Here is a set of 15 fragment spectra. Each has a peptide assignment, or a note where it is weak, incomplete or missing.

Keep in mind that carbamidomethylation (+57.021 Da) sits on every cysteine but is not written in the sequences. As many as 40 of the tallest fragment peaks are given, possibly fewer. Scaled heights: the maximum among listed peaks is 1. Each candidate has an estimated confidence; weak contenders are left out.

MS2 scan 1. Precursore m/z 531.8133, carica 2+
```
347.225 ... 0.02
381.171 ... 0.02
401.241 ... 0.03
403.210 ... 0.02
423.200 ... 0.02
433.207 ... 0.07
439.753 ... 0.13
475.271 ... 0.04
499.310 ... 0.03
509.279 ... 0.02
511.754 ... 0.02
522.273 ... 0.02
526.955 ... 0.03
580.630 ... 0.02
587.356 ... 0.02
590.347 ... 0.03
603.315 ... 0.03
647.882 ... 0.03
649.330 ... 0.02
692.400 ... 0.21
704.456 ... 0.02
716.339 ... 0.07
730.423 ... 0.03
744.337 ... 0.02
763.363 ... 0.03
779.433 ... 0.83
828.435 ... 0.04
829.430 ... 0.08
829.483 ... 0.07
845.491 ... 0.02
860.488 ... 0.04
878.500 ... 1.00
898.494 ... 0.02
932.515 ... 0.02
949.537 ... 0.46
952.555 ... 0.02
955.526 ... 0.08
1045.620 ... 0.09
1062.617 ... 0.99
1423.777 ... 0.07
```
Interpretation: LAVSK[hydroxyisobutyryl]MISK
Confidence in the match: 70%
Precursor neutral mass: 1061.612 Da
Peak annotations: 347.225 (y3) | 401.241 (int(VSK[hydroxyisobutyryl])) | 439.753 (y7²⁺) | 475.271 (y8²⁺) | 692.400 (y5) | 779.433 (y6) | 829.483 (b7) | 860.488 (y7-H2O) | 878.500 (y7) | 932.515 (y8-NH3) | 949.537 (y8) | 1062.617 (precursor)

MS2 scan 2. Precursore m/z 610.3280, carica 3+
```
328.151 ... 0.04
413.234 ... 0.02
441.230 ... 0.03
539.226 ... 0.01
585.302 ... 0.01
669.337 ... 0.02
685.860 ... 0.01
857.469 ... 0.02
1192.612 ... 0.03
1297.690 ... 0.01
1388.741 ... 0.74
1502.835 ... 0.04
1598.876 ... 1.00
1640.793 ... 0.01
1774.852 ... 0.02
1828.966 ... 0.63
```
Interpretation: TEPIPVTAK[hydroxyisobutyryl]HHVSGNR
Confidence in the match: 35%
Precursor neutral mass: 1827.962 Da
Peak annotations: 328.151 (b3) | 441.230 (b4) | 669.337 (y6) | 1192.612 (y10) | 1297.690 (b11) | 1388.741 (y12) | 1598.876 (y14) | 1828.966 (precursor)

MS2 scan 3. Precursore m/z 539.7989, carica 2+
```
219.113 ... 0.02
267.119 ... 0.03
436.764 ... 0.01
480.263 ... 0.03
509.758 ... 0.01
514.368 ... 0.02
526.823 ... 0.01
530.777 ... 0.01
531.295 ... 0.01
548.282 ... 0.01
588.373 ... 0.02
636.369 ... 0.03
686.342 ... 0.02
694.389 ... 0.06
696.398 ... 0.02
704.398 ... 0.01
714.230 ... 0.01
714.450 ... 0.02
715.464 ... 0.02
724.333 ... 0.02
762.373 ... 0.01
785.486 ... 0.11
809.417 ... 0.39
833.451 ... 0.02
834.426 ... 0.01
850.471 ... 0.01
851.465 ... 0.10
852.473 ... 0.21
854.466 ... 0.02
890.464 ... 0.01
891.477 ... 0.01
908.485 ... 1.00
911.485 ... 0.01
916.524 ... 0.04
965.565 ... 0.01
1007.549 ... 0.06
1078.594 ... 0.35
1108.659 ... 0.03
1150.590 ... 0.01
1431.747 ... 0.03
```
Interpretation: AVVDK[hydroxyisobutyryl]WFK
Confidence in the match: 80%
Runners-up: AVVDKWFK[hydroxyisobutyryl], 10%
Same sequence; the site is what is uncertain.
Protein: Cystathionine beta-synthase (Cbs, Q91WT9); Location: 315-322; Precursor neutral mass: 1077.583 Da
Peak annotations (best match): 480.263 (y3) | 548.282 (int(K[hydroxyisobutyryl]WF)) | 694.389 (y4) | 809.417 (y5) | 908.485 (y6) | 1007.549 (y7) | 1078.594 (precursor)

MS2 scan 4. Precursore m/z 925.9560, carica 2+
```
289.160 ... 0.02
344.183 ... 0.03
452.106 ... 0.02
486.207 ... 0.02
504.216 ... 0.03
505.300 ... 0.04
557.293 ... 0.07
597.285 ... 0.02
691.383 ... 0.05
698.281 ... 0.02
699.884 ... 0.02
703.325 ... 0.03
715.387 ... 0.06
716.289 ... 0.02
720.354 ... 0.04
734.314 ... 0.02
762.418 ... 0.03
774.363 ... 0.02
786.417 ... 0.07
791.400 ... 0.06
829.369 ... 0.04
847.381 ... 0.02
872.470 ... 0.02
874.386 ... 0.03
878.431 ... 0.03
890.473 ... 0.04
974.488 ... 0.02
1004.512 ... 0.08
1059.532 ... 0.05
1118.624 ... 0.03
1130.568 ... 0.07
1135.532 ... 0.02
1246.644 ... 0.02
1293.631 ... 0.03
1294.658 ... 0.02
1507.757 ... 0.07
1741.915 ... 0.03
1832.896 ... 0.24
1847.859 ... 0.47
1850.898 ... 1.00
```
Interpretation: DNIK[hydroxyisobutyryl]YASWAANQINR selected as M+1
Confidence in the match: 90%
Explained intensity: 21%; Protein: ER membrane protein complex subunit 2 (Emc2, Q9CRD2); Location: 252-266; Precursor neutral mass: 1849.897 Da (M+1 peak)
Peak annotations: 289.160 (y2) | 557.293 (b4) | 703.325 (b5-NH3) | 715.387 (y6) | 720.354 (b5) | 774.363 (b6-NH3) | 786.417 (y7) | 791.400 (b6) | 878.431 (b7) | 1059.532 (y9) | 1130.568 (y10) | 1135.532 (b9) | 1293.631 (y11) | 1507.757 (y12)

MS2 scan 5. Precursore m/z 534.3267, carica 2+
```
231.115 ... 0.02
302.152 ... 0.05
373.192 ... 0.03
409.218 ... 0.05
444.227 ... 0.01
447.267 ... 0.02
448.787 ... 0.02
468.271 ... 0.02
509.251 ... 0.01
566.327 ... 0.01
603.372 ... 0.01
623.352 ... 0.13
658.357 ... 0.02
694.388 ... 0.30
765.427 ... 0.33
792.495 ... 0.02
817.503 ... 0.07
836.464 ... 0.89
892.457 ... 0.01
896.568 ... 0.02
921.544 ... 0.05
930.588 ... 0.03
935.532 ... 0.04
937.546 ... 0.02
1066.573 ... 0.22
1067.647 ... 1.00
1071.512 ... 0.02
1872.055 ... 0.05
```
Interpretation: HIK[hydroxyisobutyryl]TLIEK
Confidence in the match: 40%
Precursor neutral mass: 1066.639 Da
Peak annotations: 447.267 (b3-H2O) | 566.327 (b4) | 603.372 (y5) | 792.495 (b6) | 817.503 (y6) | 921.544 (b7) | 930.588 (y7) | 1067.647 (precursor)

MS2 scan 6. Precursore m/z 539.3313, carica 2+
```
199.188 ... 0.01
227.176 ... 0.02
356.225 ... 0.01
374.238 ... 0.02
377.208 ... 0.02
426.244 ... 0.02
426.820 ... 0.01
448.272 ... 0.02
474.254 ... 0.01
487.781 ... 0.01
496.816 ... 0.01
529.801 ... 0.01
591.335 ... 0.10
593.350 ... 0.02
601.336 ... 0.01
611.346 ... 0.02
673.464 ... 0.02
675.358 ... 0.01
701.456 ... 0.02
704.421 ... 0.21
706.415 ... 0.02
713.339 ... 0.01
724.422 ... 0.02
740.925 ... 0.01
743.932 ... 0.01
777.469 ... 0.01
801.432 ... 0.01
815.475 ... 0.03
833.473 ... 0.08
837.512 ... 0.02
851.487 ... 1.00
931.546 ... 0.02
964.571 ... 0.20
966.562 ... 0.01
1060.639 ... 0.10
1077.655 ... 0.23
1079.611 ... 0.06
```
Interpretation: LLFLK[hydroxyisobutyryl]TEK
Confidence in the match: 90%
Explained intensity: 80%; Protein: Ribosomal L1 domain-containing protein 1 (Rsl1d1, Q8BVY0); Location: 249-256; Precursor neutral mass: 1076.648 Da
Peak annotations: 227.176 (b2) | 374.238 (b3) | 377.208 (y3) | 426.244 (y6²⁺) | 591.335 (y4) | 673.464 (a5) | 701.456 (b5) | 704.421 (y5) | 833.473 (y6-H2O) | 851.487 (y6) | 931.546 (b7) | 964.571 (y7) | 1077.655 (precursor)

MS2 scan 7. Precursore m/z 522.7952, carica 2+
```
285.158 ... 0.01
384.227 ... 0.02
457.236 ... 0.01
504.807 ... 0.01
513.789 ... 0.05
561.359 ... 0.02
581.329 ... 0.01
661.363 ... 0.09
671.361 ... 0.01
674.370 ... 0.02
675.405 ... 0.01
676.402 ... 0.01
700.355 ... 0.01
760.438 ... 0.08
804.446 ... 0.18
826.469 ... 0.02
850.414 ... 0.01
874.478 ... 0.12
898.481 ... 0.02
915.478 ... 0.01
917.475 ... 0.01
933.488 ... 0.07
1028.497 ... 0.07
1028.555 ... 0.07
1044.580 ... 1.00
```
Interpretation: GLNVK[hydroxyisobutyryl]HYK
Confidence in the match: 85%
Explained intensity: 72%; Protein: Proto-oncogene tyrosine-protein kinase Src (Src, P05480); Location: 198-205; Precursor neutral mass: 1043.576 Da
Peak annotations: 285.158 (b3) | 384.227 (b4) | 513.789 (precursor-H2O²⁺) | 581.329 (b5-NH3) | 661.363 (y4) | 760.438 (y5) | 874.478 (y6) | 898.481 (b7) | 1044.580 (precursor)

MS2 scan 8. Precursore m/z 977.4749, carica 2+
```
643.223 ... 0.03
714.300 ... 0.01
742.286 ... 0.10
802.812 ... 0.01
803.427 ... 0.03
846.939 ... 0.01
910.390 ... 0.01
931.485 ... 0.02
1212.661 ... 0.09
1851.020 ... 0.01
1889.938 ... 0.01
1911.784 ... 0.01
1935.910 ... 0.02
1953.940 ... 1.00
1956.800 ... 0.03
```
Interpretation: TCFSM[Oxidation]VPALQK[hydroxyisobutyryl]ELDGR
Confidence in the match: 30%
Precursor neutral mass: 1952.935 Da
Peak annotations: 643.223 (b5) | 714.300 (a6) | 742.286 (b6) | 803.427 (y6) | 846.939 (y14²⁺) | 910.390 (b8) | 931.485 (y7) | 1212.661 (y10) | 1953.940 (precursor)

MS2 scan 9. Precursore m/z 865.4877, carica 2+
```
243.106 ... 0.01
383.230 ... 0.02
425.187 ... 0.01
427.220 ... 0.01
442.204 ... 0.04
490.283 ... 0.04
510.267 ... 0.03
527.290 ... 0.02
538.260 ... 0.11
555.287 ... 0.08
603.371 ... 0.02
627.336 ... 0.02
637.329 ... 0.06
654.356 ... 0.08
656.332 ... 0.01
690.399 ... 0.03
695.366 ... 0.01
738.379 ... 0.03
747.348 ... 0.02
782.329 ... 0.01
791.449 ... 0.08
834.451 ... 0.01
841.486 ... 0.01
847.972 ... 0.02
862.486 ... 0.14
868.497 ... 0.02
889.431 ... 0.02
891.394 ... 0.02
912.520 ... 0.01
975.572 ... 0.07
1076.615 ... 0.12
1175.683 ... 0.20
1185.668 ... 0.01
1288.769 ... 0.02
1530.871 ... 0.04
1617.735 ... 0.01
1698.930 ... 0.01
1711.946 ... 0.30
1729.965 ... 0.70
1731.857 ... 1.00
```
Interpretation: QAQNIVTLATSIK[hydroxyisobutyryl]EK
Confidence in the match: 85%
Explained intensity: 54%; Precursor neutral mass: 1728.961 Da
Peak annotations: 442.204 (b4) | 490.283 (y3) | 527.290 (a5) | 538.260 (b5-NH3) | 555.287 (b5) | 603.371 (y4) | 637.329 (b6-NH3) | 654.356 (b6) | 690.399 (y5) | 738.379 (b7-NH3) | 791.449 (y6) | 862.486 (y7) | 975.572 (y8) | 1076.615 (y9) | 1175.683 (y10) | 1288.769 (y11) | 1530.871 (y13) | 1729.965 (precursor)

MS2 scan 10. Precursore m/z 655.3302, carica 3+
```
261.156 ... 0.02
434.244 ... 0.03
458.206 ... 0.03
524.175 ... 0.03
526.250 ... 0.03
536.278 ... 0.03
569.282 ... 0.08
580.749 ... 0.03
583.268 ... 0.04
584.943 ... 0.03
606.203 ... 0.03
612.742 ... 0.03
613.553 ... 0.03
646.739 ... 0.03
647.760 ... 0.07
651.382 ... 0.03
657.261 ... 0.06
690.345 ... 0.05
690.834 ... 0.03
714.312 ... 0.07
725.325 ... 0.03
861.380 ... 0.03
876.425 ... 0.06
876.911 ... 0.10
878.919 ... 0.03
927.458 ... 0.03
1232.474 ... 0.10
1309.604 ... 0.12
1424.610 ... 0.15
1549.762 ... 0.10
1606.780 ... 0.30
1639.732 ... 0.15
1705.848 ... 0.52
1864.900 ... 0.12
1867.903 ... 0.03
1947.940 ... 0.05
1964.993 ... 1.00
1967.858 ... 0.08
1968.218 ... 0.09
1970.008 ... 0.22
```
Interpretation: VLLK[hydroxyisobutyryl]YTEYNEPHESR
Confidence in the match: 40%
Precursor neutral mass: 1962.969 Da
Peak annotations: 580.749 (y9²⁺) | 876.425 (y13²⁺) | 1424.610 (y11) | 1864.900 (y14)

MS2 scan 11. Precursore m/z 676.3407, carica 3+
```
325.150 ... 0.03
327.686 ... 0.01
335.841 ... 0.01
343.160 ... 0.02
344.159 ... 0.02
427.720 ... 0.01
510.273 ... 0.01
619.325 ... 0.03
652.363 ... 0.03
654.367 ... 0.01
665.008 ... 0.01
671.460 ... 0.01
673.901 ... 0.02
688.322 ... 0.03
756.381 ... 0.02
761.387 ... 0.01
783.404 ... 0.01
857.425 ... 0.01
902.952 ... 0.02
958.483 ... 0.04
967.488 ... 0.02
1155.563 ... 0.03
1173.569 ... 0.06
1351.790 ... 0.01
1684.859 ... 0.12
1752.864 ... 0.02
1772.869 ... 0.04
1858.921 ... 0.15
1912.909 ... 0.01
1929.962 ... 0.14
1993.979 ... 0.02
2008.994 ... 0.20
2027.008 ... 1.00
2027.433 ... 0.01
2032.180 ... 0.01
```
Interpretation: PASSPVIMASQTTHK[hydroxyisobutyryl]EEK
Confidence in the match: 90%
Explained intensity: 78%; Protein: Coatomer subunit beta' (Copb2, O55029); Location: 857-874; Precursor neutral mass: 2026.000 Da
Peak annotations: 325.150 (b4-H2O) | 343.160 (b4) | 619.325 (y4) | 652.363 (b7) | 688.322 (y11²⁺) | 756.381 (y5) | 783.404 (b8) | 857.425 (y6) | 958.483 (y7) | 1155.563 (y9-H2O) | 1173.569 (y9) | 1684.859 (y14) | 1858.921 (y16) | 1912.909 (y17-NH3) | 1929.962 (y17) | 2027.008 (precursor)

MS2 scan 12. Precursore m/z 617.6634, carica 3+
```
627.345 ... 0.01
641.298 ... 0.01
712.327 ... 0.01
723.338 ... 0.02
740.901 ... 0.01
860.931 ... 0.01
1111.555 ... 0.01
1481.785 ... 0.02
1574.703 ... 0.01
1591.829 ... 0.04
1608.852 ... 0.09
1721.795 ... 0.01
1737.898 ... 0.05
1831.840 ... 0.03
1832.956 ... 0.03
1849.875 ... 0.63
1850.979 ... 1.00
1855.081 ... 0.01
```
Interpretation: IEQSQHLFQIHK[hydroxyisobutyryl]EK
Confidence in the match: 35%
Precursor neutral mass: 1849.968 Da
Peak annotations: 627.345 (y4) | 723.338 (b6) | 740.901 (y11²⁺) | 860.931 (y13-NH3²⁺) | 1111.555 (b9) | 1591.829 (y12-NH3) | 1608.852 (y12) | 1737.898 (y13) | 1850.979 (precursor)

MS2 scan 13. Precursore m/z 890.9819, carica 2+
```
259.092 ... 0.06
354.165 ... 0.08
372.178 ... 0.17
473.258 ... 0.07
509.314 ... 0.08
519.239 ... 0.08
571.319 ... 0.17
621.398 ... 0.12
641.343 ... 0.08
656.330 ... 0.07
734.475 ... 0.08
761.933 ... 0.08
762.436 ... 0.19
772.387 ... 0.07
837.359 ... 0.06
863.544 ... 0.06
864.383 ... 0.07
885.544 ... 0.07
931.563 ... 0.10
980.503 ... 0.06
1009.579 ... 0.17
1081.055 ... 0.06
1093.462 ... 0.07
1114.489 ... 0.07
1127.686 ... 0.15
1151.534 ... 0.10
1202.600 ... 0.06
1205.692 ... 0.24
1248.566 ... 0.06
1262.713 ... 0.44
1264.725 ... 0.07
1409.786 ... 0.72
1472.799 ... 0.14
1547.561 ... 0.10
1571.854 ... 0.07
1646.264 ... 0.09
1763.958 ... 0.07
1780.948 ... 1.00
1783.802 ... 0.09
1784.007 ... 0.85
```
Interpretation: EEIFGPVM[Oxidation]QILK[hydroxyisobutyryl]FK
Confidence in the match: 80%
Precursor neutral mass: 1779.949 Da
Peak annotations: 259.092 (b2) | 354.165 (b3-H2O) | 372.178 (b3) | 519.239 (b4) | 621.398 (y4) | 734.475 (y5) | 761.933 (y12²⁺) | 772.387 (b7) | 1009.579 (y7) | 1205.692 (y9) | 1262.713 (y10) | 1409.786 (y11) | 1780.948 (precursor)

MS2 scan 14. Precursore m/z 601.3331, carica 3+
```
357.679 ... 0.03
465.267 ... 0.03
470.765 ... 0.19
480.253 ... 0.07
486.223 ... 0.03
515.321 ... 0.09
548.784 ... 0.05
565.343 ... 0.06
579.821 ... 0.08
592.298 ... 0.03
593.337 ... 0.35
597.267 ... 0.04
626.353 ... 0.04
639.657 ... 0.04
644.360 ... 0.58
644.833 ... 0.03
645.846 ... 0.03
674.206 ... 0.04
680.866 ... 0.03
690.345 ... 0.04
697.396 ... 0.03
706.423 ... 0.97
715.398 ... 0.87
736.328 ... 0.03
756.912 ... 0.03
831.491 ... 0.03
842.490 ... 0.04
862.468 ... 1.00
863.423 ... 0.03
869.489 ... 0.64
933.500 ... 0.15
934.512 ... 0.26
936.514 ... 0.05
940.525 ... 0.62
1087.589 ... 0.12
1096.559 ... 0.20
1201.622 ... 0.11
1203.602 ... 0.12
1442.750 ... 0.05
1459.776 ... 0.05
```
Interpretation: HGAK[hydroxyisobutyryl]LLYAFAEATVPK
Confidence in the match: 90%
Explained intensity: 85%; Protein: Propionyl-CoA carboxylase beta chain, mitochondrial (Pccb, Q99MN9); Location: 413-428; Precursor neutral mass: 1800.977 Da
Peak annotations: 470.765 (b8²⁺) | 480.253 (b4) | 515.321 (y5) | 548.784 (y10²⁺) | 565.343 (a5) | 579.821 (b10²⁺) | 593.337 (b5) | 626.353 (y6-H2O) | 644.360 (y6) | 697.396 (y7-H2O) | 706.423 (b6) | 715.398 (y7) | 862.468 (y8) | 869.489 (b7) | 933.500 (y9) | 940.525 (b8) | 1087.589 (b9) | 1096.559 (y10) | 1442.750 (b13-NH3) | 1459.776 (b13)

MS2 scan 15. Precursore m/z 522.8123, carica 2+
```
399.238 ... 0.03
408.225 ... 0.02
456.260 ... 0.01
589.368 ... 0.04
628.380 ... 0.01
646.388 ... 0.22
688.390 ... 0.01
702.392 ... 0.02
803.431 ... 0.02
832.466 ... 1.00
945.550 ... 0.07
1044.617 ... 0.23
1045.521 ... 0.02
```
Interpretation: VIWGK[hydroxyisobutyryl]VTR
Confidence in the match: 85%
Explained intensity: 96%; Protein: Large ribosomal subunit protein eL33 (Rpl35a, O55142); Location: 69-76; Precursor neutral mass: 1043.610 Da
Peak annotations: 399.238 (b3) | 408.225 (y6-NH3²⁺) | 456.260 (b4) | 589.368 (y4) | 628.380 (y5-H2O) | 646.388 (y5) | 832.466 (y6) | 945.550 (y7) | 1044.617 (precursor)

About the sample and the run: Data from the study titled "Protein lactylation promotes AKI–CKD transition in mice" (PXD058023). This one is from Mus musculus. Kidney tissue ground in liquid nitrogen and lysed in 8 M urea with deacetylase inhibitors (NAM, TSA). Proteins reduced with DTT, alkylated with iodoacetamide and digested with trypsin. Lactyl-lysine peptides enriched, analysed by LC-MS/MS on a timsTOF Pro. The protein sample was treated with trypsin for digestion. The mass spectrometer used for acquisition was timsTOF Pro. Peaks come from MaxQuant's processed lists, in which most multiply charged fragments are given as 1+.